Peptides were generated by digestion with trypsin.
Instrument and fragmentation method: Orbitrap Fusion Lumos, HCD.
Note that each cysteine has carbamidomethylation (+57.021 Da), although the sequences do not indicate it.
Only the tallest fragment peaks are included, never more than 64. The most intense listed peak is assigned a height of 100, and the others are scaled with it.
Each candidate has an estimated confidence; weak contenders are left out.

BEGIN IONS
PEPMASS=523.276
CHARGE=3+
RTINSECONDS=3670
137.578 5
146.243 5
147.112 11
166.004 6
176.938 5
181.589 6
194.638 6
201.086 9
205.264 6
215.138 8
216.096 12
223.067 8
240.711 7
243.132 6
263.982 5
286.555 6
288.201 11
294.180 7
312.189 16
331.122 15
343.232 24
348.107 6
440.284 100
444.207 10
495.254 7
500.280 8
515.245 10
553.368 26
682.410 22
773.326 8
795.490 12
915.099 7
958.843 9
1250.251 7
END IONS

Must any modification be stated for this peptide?
None to report.

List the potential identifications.
1. NTDIAEELELPPVK 0.99

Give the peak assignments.
y1 (147.11); y3 (343.23); y4 (440.28); y5 (553.37); y6 (682.41); y7 (795.49); b2 (216.10); b3 (331.12); b4 (444.21); b5 (515.25); b7 (773.33); int AE (201.09); int EL-CO (215.14); int EL (243.13); int PPV (294.18)

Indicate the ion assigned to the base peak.
m/z 440.284 = y4; the last 4 residues (PPVK), charge 1+.

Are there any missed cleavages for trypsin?
Zero missed sites.

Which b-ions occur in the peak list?
b2, b3, b4, b5 and b7.

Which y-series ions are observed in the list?
y1, y3, y4, y5, y6 and y7.